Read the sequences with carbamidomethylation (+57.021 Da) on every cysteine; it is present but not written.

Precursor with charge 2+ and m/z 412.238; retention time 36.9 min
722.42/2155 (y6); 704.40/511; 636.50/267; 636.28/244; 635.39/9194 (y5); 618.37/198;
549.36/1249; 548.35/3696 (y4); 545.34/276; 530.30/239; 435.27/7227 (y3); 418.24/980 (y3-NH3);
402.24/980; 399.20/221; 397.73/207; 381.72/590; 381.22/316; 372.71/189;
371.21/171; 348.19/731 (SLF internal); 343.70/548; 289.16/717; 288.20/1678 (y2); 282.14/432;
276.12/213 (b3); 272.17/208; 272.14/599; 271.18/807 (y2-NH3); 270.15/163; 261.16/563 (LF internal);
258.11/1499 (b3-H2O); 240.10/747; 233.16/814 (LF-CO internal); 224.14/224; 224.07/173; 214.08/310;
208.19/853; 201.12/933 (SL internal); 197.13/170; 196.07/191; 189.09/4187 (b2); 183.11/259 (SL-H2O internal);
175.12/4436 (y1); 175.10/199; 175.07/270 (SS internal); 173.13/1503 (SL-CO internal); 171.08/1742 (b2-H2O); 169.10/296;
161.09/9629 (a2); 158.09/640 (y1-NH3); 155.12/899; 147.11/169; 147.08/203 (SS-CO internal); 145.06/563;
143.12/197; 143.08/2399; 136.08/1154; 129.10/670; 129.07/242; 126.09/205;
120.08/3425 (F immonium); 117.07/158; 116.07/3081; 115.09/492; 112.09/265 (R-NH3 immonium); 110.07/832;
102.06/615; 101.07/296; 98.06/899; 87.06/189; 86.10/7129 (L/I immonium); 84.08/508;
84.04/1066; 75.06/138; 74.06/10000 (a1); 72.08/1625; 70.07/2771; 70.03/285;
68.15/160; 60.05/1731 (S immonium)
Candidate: TSSLFLR
Posterior probability: 99%
Close rivals: none close
Mods: none | Theoretical neutral mass: 822.4600 Da | Protein: Proline--tRNA ligase (proS, A0A9R0U7E2) | Protein positions: 5-11

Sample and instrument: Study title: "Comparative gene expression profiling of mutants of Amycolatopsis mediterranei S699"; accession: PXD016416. Sample source (organism): Amycolatopsis mediterranei S699. The protease here was trypsin. Acquisition was done on Q Exactive.